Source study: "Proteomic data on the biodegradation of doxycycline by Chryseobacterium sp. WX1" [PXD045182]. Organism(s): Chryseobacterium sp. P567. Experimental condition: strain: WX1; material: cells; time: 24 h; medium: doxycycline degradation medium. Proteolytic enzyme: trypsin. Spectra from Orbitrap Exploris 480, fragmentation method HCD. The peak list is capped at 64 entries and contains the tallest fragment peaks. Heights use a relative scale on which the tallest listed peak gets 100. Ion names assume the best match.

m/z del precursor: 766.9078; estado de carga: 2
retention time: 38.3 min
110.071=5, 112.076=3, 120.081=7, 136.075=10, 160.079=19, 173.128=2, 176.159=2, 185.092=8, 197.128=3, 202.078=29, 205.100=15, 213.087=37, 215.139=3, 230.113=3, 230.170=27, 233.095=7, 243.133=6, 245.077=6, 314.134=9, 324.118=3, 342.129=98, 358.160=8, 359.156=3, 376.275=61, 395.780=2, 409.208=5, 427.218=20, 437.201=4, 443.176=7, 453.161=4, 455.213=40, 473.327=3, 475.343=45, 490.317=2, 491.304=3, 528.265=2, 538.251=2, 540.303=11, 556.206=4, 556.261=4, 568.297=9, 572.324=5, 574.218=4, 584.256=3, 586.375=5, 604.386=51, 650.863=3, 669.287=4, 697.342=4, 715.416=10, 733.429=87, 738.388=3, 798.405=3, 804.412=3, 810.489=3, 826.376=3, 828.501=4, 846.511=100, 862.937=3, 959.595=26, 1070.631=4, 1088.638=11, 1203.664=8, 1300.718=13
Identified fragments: 185.09: internal-PD-CO, 205.10: a2, 213.09: internal-PD, 215.14: internal-EI-CO, 230.17: cleaved tag, 233.10: b2, 243.13: internal-EI, 245.08: internal-DE, 314.13: internal-TPD, 324.12: internal-PDE-H2O, 342.13: internal-PDE, 358.16: internal-DEI, 376.28: y1, 443.18: internal-TPDE, 455.21: internal-PDEI, 475.34: y2, 556.21: b5-H2O, 568.30: internal-PDEIL, 574.22: b5, 586.38: y3-H2O, 604.39: y3, 650.86: y9++, 669.29: b6-H2O, 697.34: internal-PDEILE, 715.42: y4-H2O, 733.43: y4, 828.50: y5-H2O, 846.51: y5, 959.60: y6, 1070.63: y7-H2O, 1088.64: y7, 1203.66: y8, 1300.72: y9
Candidate: MTPDEILEEVK[TMT6plex]
Match confidence: secure, 99%
Formula: C64[13C]4H114N13[15N]O23S
Theoretical neutral mass: 1531.8007 Da
Precursor mass error: +0.3 ppm
Bond coverage: 9 of 10